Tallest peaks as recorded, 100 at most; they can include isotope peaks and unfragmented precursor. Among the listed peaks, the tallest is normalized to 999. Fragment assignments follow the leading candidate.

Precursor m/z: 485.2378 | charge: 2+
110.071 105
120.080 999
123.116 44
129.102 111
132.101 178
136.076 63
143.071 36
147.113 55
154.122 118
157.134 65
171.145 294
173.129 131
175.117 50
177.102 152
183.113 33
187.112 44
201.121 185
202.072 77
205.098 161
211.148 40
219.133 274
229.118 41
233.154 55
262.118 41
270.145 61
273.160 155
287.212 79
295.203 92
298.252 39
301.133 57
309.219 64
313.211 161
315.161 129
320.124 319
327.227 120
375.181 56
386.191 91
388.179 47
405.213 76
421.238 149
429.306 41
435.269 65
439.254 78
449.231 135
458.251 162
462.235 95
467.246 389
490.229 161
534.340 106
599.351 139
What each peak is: 132.101 [y1 +L], 219.133 [y2 +S], 205.098 [b2 +FG], 320.124 [b3 +D], 490.229 [b5 +LG], 201.121 [y2-H2O], 462.235 [y4-H2O], 177.102 [a2], 229.118 [internal DL], 262.118 [internal FN], 120.080 [imm F]
Interpretation: FGDLGFNSL
How sure: 98%
Molecular formula: C45H64N10O14
Monoisotopic mass: 968.4603 Da
Precursor mass error: +0.7 ppm
Bonds covered: 5 of 8
Specificity: one end was not made by the enzyme
Stretches of unproven order: F1-G2, L4-G5, F6-N7

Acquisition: The sample was digested using trypsin.